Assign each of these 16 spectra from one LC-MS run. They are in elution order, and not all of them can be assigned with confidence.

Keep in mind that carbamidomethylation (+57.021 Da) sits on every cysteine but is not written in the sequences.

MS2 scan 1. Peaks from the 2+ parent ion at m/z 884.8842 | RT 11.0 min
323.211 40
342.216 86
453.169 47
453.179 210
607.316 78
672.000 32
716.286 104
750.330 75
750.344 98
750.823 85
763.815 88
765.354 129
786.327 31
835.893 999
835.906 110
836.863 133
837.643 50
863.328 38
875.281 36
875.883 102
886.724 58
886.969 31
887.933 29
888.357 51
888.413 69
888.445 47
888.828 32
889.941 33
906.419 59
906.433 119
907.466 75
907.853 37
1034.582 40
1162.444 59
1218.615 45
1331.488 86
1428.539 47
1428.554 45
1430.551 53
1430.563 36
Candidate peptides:
* PGDGGS[+79.9663]PSKPSDHEPPK - 80%
Labelled peaks:
323.211 40 = n/a
342.216 86 = n/a
453.169 47 = b6-H3PO4
453.179 210 = n/a
607.316 78 = y5
672.000 32 = n/a
716.286 104 = n/a
750.330 75 = y14(2+)
750.344 98 = n/a
750.823 85 = n/a
763.815 88 = n/a
765.354 129 = b9-H3PO4
786.327 31 = n/a
835.893 999 = precursor-H3PO4(2+)
835.906 110 = n/a
836.863 133 = n/a
837.643 50 = n/a
863.328 38 = b9
875.281 36 = n/a
875.883 102 = precursor-H2O(2+)
886.724 58 = n/a
886.969 31 = n/a
887.933 29 = n/a
888.357 51 = n/a
888.413 69 = y8-H2O
888.445 47 = n/a
888.828 32 = n/a
889.941 33 = n/a
906.419 59 = n/a
906.433 119 = y8
907.466 75 = n/a
907.853 37 = n/a
1034.582 40 = n/a
1162.444 59 = b12
1218.615 45 = y11
1331.488 86 = n/a
1428.539 47 = b14
1428.554 45 = n/a
1430.551 53 = n/a
1430.563 36 = n/a

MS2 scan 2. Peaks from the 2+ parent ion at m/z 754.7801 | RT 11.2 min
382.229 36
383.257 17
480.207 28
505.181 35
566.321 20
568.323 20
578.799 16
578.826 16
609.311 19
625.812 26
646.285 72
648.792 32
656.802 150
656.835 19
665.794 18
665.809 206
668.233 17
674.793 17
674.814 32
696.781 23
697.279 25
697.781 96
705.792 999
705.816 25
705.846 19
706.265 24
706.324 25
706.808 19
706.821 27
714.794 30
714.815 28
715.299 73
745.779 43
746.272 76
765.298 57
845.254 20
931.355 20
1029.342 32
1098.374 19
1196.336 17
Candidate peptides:
* RRS[+79.9663]PS[+79.9663]PYY[+79.9663]SR - 75%
* RRS[+79.9663]PS[+79.9663]PYYS[+79.9663]R - 10%
* RRS[+79.9663]PS[+79.9663]PY[+79.9663]YSR - 10%
Same sequence; the site is what is uncertain.
Labelled peaks, taking the likeliest candidate:
382.229 36 = b3-H3PO4
383.257 17 = n/a
480.207 28 = b3
505.181 35 = y3
566.321 20 = n/a
568.323 20 = n/a
578.799 16 = n/a
578.826 16 = n/a
609.311 19 = n/a
625.812 26 = n/a
646.285 72 = b5-H3PO4
648.792 32 = n/a
656.802 150 = n/a
656.835 19 = n/a
665.794 18 = n/a
665.809 206 = n/a
668.233 17 = y4
674.793 17 = n/a
674.814 32 = n/a
696.781 23 = n/a
697.279 25 = n/a
697.781 96 = n/a
705.792 999 = precursor-H3PO4(2+)
705.816 25 = n/a
705.846 19 = n/a
706.265 24 = n/a
706.324 25 = n/a
706.808 19 = n/a
706.821 27 = n/a
714.794 30 = n/a
714.815 28 = n/a
715.299 73 = n/a
745.779 43 = precursor-H2O(2+)
746.272 76 = precursor-NH3(2+)
765.298 57 = y5
845.254 20 = n/a
931.355 20 = y7-H3PO4
1029.342 32 = y7
1098.374 19 = y8-H3PO4
1196.336 17 = y8

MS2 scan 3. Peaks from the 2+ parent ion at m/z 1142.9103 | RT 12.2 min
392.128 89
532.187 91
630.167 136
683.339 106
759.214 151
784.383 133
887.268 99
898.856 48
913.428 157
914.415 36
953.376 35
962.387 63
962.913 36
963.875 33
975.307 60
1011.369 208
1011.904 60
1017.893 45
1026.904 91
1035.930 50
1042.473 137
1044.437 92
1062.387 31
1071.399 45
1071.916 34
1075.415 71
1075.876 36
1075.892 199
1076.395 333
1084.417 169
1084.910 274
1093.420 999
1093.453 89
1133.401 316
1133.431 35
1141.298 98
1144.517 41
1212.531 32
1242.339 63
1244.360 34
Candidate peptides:
* KPAQEETEETS[+79.9663]SQES[+79.9663]AEED via the M+1 peak - 45%
* KPAQEETEETSS[+79.9663]QES[+79.9663]AEED via the M+1 peak - 30%
* KPAQEETEETS[+79.9663]S[+79.9663]QESAEED via the M+1 peak - 10%
* KPAQEETEET[+79.9663]SSQES[+79.9663]AEED via the M+1 peak - 5%
Same sequence; the site is what is uncertain.
Labelled peaks, taking the likeliest candidate:
392.128 89 = y3
532.187 91 = y5-H3PO4
630.167 136 = y5
683.339 106 = b6
759.214 151 = y6
784.383 133 = b7
887.268 99 = y7
898.856 48 = n/a
913.428 157 = b8
914.415 36 = n/a
953.376 35 = n/a
962.387 63 = b17-H3PO4(2+)
962.913 36 = n/a
963.875 33 = n/a
975.307 60 = n/a
1011.369 208 = b17(2+)
1011.904 60 = n/a
1017.893 45 = n/a
1026.904 91 = b18-H3PO4(2+)
1035.930 50 = n/a
1042.473 137 = b9
1044.437 92 = n/a
1062.387 31 = n/a
1071.399 45 = n/a
1071.916 34 = n/a
1075.415 71 = n/a
1075.876 36 = n/a
1075.892 199 = b18(2+)
1076.395 333 = b18(2+) iso1
1084.417 169 = n/a
1084.910 274 = n/a
1093.420 999 = precursor-H3PO4(2+)
1093.453 89 = n/a
1133.401 316 = precursor-H2O(2+)
1133.431 35 = n/a
1141.298 98 = y9
1144.517 41 = n/a
1212.531 32 = b11-H3PO4
1242.339 63 = y10
1244.360 34 = n/a

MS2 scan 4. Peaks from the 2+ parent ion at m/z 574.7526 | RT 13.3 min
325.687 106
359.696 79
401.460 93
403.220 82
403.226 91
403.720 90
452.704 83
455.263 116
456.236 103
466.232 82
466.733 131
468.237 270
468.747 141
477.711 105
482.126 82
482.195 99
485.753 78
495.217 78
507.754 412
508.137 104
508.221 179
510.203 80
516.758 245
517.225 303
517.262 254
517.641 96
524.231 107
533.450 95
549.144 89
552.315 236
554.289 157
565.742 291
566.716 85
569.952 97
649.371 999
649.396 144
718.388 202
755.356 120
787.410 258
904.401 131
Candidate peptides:
* TGSSS[+79.9663]PPGGPPK - 95%
Labelled peaks:
325.687 106 = n/a
359.696 79 = y8-H3PO4(2+)
401.460 93 = n/a
403.220 82 = y9-H3PO4(2+)
403.226 91 = n/a
403.720 90 = n/a
452.704 83 = n/a
455.263 116 = y5
456.236 103 = n/a
466.232 82 = n/a
466.733 131 = n/a
468.237 270 = n/a
468.747 141 = n/a
477.711 105 = n/a
482.126 82 = b5-H2O
482.195 99 = n/a
485.753 78 = n/a
495.217 78 = n/a
507.754 412 = n/a
508.137 104 = n/a
508.221 179 = n/a
510.203 80 = n/a
516.758 245 = n/a
517.225 303 = n/a
517.262 254 = n/a
517.641 96 = n/a
524.231 107 = y11(2+)
533.450 95 = n/a
549.144 89 = n/a
552.315 236 = y6
554.289 157 = n/a
565.742 291 = precursor-H2O(2+)
566.716 85 = n/a
569.952 97 = n/a
649.371 999 = y7
649.396 144 = n/a
718.388 202 = y8-H3PO4
755.356 120 = n/a
787.410 258 = n/a
904.401 131 = b11-H3PO4

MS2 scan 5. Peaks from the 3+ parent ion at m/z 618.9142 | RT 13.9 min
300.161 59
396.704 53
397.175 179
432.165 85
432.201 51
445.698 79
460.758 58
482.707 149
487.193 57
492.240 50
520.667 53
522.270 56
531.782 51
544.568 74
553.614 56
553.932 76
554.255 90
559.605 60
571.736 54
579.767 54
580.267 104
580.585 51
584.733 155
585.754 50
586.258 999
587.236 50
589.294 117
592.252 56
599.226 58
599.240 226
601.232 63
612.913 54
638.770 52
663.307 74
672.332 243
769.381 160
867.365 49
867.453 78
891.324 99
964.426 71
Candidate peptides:
* KHS[+79.9663]PS[+79.9663]PPPPT[+79.9663]PTESR - 80%
Labelled peaks:
300.161 59 = n/a
396.704 53 = n/a
397.175 179 = b7-H3PO4(2+)
432.165 85 = n/a
432.201 51 = n/a
445.698 79 = b8-H3PO4(2+)
460.758 58 = n/a
482.707 149 = y8(2+)
487.193 57 = n/a
492.240 50 = y4
520.667 53 = n/a
522.270 56 = n/a
531.782 51 = n/a
544.568 74 = n/a
553.614 56 = n/a
553.932 76 = n/a
554.255 90 = n/a
559.605 60 = n/a
571.736 54 = n/a
579.767 54 = y10(2+)
580.267 104 = n/a
580.585 51 = n/a
584.733 155 = b10-H3PO4(2+)
585.754 50 = n/a
586.258 999 = precursor-H3PO4(3+)
587.236 50 = n/a
589.294 117 = y5
592.252 56 = n/a
599.226 58 = n/a
599.240 226 = b5-H3PO4
601.232 63 = n/a
612.913 54 = precursor-H2O(3+)
638.770 52 = n/a
663.307 74 = n/a
672.332 243 = y6-H3PO4
769.381 160 = y7-H3PO4
867.365 49 = y7
867.453 78 = n/a
891.324 99 = b7
964.426 71 = y8

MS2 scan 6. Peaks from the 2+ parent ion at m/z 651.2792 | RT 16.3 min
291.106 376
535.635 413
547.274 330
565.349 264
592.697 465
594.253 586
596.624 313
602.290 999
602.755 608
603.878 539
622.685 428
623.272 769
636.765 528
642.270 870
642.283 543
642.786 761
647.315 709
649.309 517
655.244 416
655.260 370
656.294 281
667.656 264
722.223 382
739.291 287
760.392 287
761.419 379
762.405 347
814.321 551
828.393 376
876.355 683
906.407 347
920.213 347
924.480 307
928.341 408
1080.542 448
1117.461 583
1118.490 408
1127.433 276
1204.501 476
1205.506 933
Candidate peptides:
* PSGGY[+79.9663]ITGDQAR - 99%
Labelled peaks:
291.106 376 = n/a
535.635 413 = n/a
547.274 330 = n/a
565.349 264 = n/a
592.697 465 = n/a
594.253 586 = n/a
596.624 313 = n/a
602.290 999 = precursor-H3PO4(2+)
602.755 608 = y11(2+)
603.878 539 = n/a
622.685 428 = n/a
623.272 769 = n/a
636.765 528 = n/a
642.270 870 = precursor-H2O(2+)
642.283 543 = n/a
642.786 761 = n/a
647.315 709 = y6
649.309 517 = n/a
655.244 416 = b6
655.260 370 = n/a
656.294 281 = n/a
667.656 264 = n/a
722.223 382 = n/a
739.291 287 = n/a
760.392 287 = y7
761.419 379 = n/a
762.405 347 = n/a
814.321 551 = n/a
828.393 376 = n/a
876.355 683 = n/a
906.407 347 = n/a
920.213 347 = n/a
924.480 307 = n/a
928.341 408 = b9
1080.542 448 = n/a
1117.461 583 = y10
1118.490 408 = n/a
1127.433 276 = b11
1204.501 476 = y11
1205.506 933 = n/a

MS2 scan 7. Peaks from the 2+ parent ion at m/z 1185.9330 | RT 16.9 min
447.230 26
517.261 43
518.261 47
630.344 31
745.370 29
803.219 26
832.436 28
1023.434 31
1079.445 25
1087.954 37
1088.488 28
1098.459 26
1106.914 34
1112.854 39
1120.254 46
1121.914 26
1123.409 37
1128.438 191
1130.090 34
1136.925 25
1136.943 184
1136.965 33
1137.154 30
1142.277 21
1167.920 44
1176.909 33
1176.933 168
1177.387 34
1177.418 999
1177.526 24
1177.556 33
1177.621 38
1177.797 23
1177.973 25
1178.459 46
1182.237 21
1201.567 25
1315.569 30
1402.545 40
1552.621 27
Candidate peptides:
* QRGS[+79.9663]ET[+79.9663]GSETHES[+79.9663]DLAPSDK - 30%
* QRGS[+79.9663]ETGS[+79.9663]ETHES[+79.9663]DLAPSDK - 20%
* QRGS[+79.9663]ETGSET[+79.9663]HES[+79.9663]DLAPSDK - 5%
* QRGSET[+79.9663]GS[+79.9663]ETHES[+79.9663]DLAPSDK - 5%
Same sequence; the site is what is uncertain.
Labelled peaks, taking the likeliest candidate:
447.230 26 = n/a
517.261 43 = y5
518.261 47 = n/a
630.344 31 = y6
745.370 29 = y7
803.219 26 = n/a
832.436 28 = n/a
1023.434 31 = n/a
1079.445 25 = n/a
1087.954 37 = n/a
1088.488 28 = n/a
1098.459 26 = n/a
1106.914 34 = n/a
1112.854 39 = n/a
1120.254 46 = n/a
1121.914 26 = y19(2+)
1123.409 37 = n/a
1128.438 191 = n/a
1130.090 34 = n/a
1136.925 25 = n/a
1136.943 184 = precursor-H3PO4(2+)
1136.965 33 = n/a
1137.154 30 = n/a
1142.277 21 = n/a
1167.920 44 = n/a
1176.909 33 = n/a
1176.933 168 = precursor-H2O(2+)
1177.387 34 = n/a
1177.418 999 = precursor-NH3(2+)
1177.526 24 = n/a
1177.556 33 = n/a
1177.621 38 = n/a
1177.797 23 = n/a
1177.973 25 = n/a
1178.459 46 = y10
1182.237 21 = n/a
1201.567 25 = n/a
1315.569 30 = n/a
1402.545 40 = n/a
1552.621 27 = y14

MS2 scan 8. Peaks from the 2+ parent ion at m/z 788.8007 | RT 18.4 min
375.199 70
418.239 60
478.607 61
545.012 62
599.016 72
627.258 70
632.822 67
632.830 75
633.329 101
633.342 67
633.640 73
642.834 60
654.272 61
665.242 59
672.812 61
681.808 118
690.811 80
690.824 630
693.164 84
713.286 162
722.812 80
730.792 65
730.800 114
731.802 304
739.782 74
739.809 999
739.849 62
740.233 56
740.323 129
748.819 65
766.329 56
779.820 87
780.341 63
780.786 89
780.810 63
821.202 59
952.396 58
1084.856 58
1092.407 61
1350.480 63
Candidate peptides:
* RY[+79.9663]PS[+79.9663]SISSS[+79.9663]PQK - 10%
* RYPS[+79.9663]S[+79.9663]ISSS[+79.9663]PQK - 10%
* RY[+79.9663]PSS[+79.9663]ISSS[+79.9663]PQK - 10%
Same sequence; the site is what is uncertain.
Labelled peaks, taking the likeliest candidate:
375.199 70 = n/a
418.239 60 = n/a
478.607 61 = n/a
545.012 62 = n/a
599.016 72 = n/a
627.258 70 = n/a
632.822 67 = n/a
632.830 75 = n/a
633.329 101 = n/a
633.342 67 = n/a
633.640 73 = n/a
642.834 60 = n/a
654.272 61 = n/a
665.242 59 = n/a
672.812 61 = n/a
681.808 118 = n/a
690.811 80 = n/a
690.824 630 = n/a
693.164 84 = n/a
713.286 162 = y6
722.812 80 = n/a
730.792 65 = n/a
730.800 114 = n/a
731.802 304 = n/a
739.782 74 = n/a
739.809 999 = precursor-H3PO4(2+)
739.849 62 = n/a
740.233 56 = n/a
740.323 129 = n/a
748.819 65 = n/a
766.329 56 = b6-H3PO4
779.820 87 = n/a
780.341 63 = n/a
780.786 89 = n/a
780.810 63 = n/a
821.202 59 = n/a
952.396 58 = n/a
1084.856 58 = n/a
1092.407 61 = n/a
1350.480 63 = n/a

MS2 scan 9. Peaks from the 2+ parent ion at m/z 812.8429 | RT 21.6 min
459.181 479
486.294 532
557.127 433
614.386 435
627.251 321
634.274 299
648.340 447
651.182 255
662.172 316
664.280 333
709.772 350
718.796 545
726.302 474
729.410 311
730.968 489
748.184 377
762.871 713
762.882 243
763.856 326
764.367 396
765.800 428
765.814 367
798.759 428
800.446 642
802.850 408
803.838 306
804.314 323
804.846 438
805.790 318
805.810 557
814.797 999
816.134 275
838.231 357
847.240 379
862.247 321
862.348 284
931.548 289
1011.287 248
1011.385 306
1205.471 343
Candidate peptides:
* S[+79.9663]SYEDYADKPLEK - 30%
* SS[+79.9663]YEDYADKPLEK - 30%
* SSY[+79.9663]EDYADKPLEK - 15%
Same sequence; the site is what is uncertain.
Labelled peaks, taking the likeliest candidate:
459.181 479 = n/a
486.294 532 = y4
557.127 433 = n/a
614.386 435 = y5
627.251 321 = n/a
634.274 299 = n/a
648.340 447 = n/a
651.182 255 = n/a
662.172 316 = b5
664.280 333 = n/a
709.772 350 = n/a
718.796 545 = n/a
726.302 474 = n/a
729.410 311 = y6
730.968 489 = n/a
748.184 377 = n/a
762.871 713 = n/a
762.882 243 = n/a
763.856 326 = precursor-H3PO4(2+)
764.367 396 = n/a
765.800 428 = n/a
765.814 367 = n/a
798.759 428 = n/a
800.446 642 = y7
802.850 408 = n/a
803.838 306 = precursor-H2O(2+)
804.314 323 = precursor-NH3(2+)
804.846 438 = n/a
805.790 318 = n/a
805.810 557 = n/a
814.797 999 = n/a
816.134 275 = n/a
838.231 357 = n/a
847.240 379 = n/a
862.247 321 = n/a
862.348 284 = n/a
931.548 289 = n/a
1011.287 248 = b8
1011.385 306 = n/a
1205.471 343 = n/a

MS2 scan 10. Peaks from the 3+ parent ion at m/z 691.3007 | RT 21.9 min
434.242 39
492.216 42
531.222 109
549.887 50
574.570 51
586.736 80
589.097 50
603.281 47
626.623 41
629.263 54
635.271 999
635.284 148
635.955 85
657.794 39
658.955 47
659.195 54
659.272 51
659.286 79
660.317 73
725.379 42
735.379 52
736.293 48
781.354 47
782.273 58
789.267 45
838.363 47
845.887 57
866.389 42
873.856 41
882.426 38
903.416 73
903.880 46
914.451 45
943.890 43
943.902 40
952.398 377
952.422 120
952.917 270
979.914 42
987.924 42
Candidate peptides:
* PAPEASSLEEPHS[+79.9663]PETGEK - 85%
Labelled peaks:
434.242 39 = n/a
492.216 42 = n/a
531.222 109 = y9(2+)
549.887 50 = n/a
574.570 51 = n/a
586.736 80 = y10-H2O(2+)
589.097 50 = n/a
603.281 47 = n/a
626.623 41 = n/a
629.263 54 = n/a
635.271 999 = y17(3+)
635.284 148 = n/a
635.955 85 = n/a
657.794 39 = n/a
658.955 47 = y18(3+)
659.195 54 = n/a
659.272 51 = n/a
659.286 79 = y18(3+) iso1
660.317 73 = y6
725.379 42 = n/a
735.379 52 = n/a
736.293 48 = n/a
781.354 47 = n/a
782.273 58 = n/a
789.267 45 = n/a
838.363 47 = n/a
845.887 57 = n/a
866.389 42 = n/a
873.856 41 = n/a
882.426 38 = b9
903.416 73 = y17-H3PO4(2+)
903.880 46 = y16(2+)
914.451 45 = n/a
943.890 43 = y17-NH3(2+)
943.902 40 = n/a
952.398 377 = y17(2+)
952.422 120 = n/a
952.917 270 = n/a
979.914 42 = n/a
987.924 42 = y18(2+)

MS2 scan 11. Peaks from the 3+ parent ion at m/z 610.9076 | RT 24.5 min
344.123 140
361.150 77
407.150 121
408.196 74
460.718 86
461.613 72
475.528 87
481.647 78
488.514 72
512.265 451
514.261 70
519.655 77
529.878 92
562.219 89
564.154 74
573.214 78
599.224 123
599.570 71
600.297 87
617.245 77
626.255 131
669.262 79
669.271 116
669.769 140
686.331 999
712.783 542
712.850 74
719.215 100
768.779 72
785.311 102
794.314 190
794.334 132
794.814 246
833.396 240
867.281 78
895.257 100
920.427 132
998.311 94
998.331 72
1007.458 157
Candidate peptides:
* ENYSSY[+79.9663]SSFSSPHMK - 80%
* ENYSS[+79.9663]YSSFSSPHMK - 15%
Same sequence; the site is what is uncertain.
Labelled peaks, taking the likeliest candidate:
344.123 140 = n/a
361.150 77 = n/a
407.150 121 = b3
408.196 74 = y7-H2O(2+)
460.718 86 = y8(2+)
461.613 72 = n/a
475.528 87 = n/a
481.647 78 = n/a
488.514 72 = n/a
512.265 451 = y4
514.261 70 = n/a
519.655 77 = n/a
529.878 92 = y13(3+)
562.219 89 = n/a
564.154 74 = n/a
573.214 78 = n/a
599.224 123 = n/a
599.570 71 = n/a
600.297 87 = n/a
617.245 77 = n/a
626.255 131 = n/a
669.262 79 = y11(2+)
669.271 116 = n/a
669.769 140 = n/a
686.331 999 = y6
712.783 542 = y12(2+)
712.850 74 = n/a
719.215 100 = n/a
768.779 72 = b13-NH3(2+)
785.311 102 = y13-H2O(2+)
794.314 190 = y13(2+)
794.334 132 = n/a
794.814 246 = y13(2+) iso1
833.396 240 = y7
867.281 78 = n/a
895.257 100 = n/a
920.427 132 = y8
998.311 94 = b8
998.331 72 = n/a
1007.458 157 = y9

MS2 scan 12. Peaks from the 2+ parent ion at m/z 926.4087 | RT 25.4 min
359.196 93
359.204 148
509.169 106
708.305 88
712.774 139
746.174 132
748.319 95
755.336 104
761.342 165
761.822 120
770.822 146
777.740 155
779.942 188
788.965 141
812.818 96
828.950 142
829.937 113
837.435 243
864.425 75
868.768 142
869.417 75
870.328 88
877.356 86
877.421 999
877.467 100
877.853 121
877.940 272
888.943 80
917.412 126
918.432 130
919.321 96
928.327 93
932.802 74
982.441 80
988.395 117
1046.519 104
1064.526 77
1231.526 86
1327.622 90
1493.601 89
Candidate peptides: none found

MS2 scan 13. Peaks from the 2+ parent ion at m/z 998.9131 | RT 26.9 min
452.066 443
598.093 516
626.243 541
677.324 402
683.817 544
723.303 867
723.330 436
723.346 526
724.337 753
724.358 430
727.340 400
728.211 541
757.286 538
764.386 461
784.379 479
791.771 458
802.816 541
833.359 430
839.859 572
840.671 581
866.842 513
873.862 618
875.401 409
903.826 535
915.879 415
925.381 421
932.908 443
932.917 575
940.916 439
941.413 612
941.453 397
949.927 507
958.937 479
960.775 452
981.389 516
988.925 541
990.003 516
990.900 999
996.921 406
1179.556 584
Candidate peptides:
* QSHAASAAPQASS[+79.9663]PPDYTM - 40%
* QSHAASAAPQAS[+79.9663]SPPDYTM - 35%
Same sequence; the site is what is uncertain.
Labelled peaks, taking the likeliest candidate:
452.066 443 = n/a
598.093 516 = n/a
626.243 541 = y5
677.324 402 = n/a
683.817 544 = n/a
723.303 867 = y6
723.330 436 = n/a
723.346 526 = n/a
724.337 753 = b8
724.358 430 = n/a
727.340 400 = n/a
728.211 541 = n/a
757.286 538 = n/a
764.386 461 = n/a
784.379 479 = n/a
791.771 458 = n/a
802.816 541 = n/a
833.359 430 = n/a
839.859 572 = n/a
840.671 581 = n/a
866.842 513 = n/a
873.862 618 = b17(2+)
875.401 409 = b18-H3PO4(2+)
903.826 535 = n/a
915.879 415 = b18-NH3(2+)
925.381 421 = n/a
932.908 443 = n/a
932.917 575 = n/a
940.916 439 = n/a
941.413 612 = n/a
941.453 397 = n/a
949.927 507 = precursor-H3PO4(2+)
958.937 479 = n/a
960.775 452 = n/a
981.389 516 = n/a
988.925 541 = n/a
990.003 516 = n/a
990.900 999 = n/a
996.921 406 = n/a
1179.556 584 = n/a

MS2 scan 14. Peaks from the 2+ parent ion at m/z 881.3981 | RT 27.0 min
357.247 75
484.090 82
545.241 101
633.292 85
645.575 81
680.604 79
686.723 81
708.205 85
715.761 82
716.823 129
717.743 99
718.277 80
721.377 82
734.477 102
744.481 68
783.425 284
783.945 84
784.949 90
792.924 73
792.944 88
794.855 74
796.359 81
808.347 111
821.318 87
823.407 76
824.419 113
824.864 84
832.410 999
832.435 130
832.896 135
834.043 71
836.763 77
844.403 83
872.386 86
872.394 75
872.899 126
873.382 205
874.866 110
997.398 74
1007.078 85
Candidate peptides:
* RLNS[+79.9663]S[+79.9663]PRAPVS[+79.9663]PLK - 35%
Labelled peaks:
357.247 75 = y3
484.090 82 = n/a
545.241 101 = n/a
633.292 85 = n/a
645.575 81 = n/a
680.604 79 = n/a
686.723 81 = n/a
708.205 85 = n/a
715.761 82 = n/a
716.823 129 = n/a
717.743 99 = n/a
718.277 80 = n/a
721.377 82 = n/a
734.477 102 = n/a
744.481 68 = n/a
783.425 284 = n/a
783.945 84 = n/a
784.949 90 = n/a
792.924 73 = n/a
792.944 88 = n/a
794.855 74 = n/a
796.359 81 = n/a
808.347 111 = b13(2+)
821.318 87 = n/a
823.407 76 = n/a
824.419 113 = n/a
824.864 84 = n/a
832.410 999 = precursor-H3PO4(2+)
832.435 130 = n/a
832.896 135 = n/a
834.043 71 = n/a
836.763 77 = n/a
844.403 83 = n/a
872.386 86 = n/a
872.394 75 = precursor-H2O(2+)
872.899 126 = precursor-NH3(2+)
873.382 205 = n/a
874.866 110 = n/a
997.398 74 = n/a
1007.078 85 = n/a

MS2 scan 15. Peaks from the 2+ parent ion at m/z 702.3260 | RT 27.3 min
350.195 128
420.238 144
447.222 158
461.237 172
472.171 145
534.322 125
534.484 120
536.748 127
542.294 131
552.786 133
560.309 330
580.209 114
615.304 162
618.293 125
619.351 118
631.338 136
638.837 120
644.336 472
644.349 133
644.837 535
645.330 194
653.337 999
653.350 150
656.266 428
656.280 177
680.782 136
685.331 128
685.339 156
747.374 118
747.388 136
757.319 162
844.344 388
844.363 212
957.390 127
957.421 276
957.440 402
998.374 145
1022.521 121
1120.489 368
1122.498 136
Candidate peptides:
* PSVYLSTPSSAS[+79.9663]K - 40%
* PSVYLSTPSS[+79.9663]ASK - 30%
* PSVYLSTPS[+79.9663]SASK - 25%
Same sequence; the site is what is uncertain.
Labelled peaks, taking the likeliest candidate:
350.195 128 = n/a
420.238 144 = n/a
447.222 158 = b4
461.237 172 = y5-H3PO4
472.171 145 = n/a
534.322 125 = n/a
534.484 120 = n/a
536.748 127 = n/a
542.294 131 = b5-H2O
552.786 133 = n/a
560.309 330 = b5
580.209 114 = n/a
615.304 162 = n/a
618.293 125 = n/a
619.351 118 = n/a
631.338 136 = n/a
638.837 120 = n/a
644.336 472 = n/a
644.349 133 = n/a
644.837 535 = n/a
645.330 194 = n/a
653.337 999 = precursor-H3PO4(2+)
653.350 150 = n/a
656.266 428 = y6
656.280 177 = n/a
680.782 136 = n/a
685.331 128 = n/a
685.339 156 = n/a
747.374 118 = n/a
747.388 136 = n/a
757.319 162 = y7
844.344 388 = y8
844.363 212 = n/a
957.390 127 = n/a
957.421 276 = y9
957.440 402 = n/a
998.374 145 = n/a
1022.521 121 = y10-H3PO4
1120.489 368 = y10
1122.498 136 = n/a

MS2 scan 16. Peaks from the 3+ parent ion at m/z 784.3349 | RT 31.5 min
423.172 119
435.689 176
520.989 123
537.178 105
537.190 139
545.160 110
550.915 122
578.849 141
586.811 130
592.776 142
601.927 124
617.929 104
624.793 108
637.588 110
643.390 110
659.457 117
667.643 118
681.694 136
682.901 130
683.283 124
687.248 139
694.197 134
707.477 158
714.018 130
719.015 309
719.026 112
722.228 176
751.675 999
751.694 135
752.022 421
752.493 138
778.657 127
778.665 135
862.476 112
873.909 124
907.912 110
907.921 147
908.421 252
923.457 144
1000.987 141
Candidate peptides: unknown

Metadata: Sample source (organism): Homo sapiens. Conditions of this sample: strain: HEK293T; material: cell lysate; extract: TiO2 phosphopeptide enrichment. Cleavage enzyme: trypsin.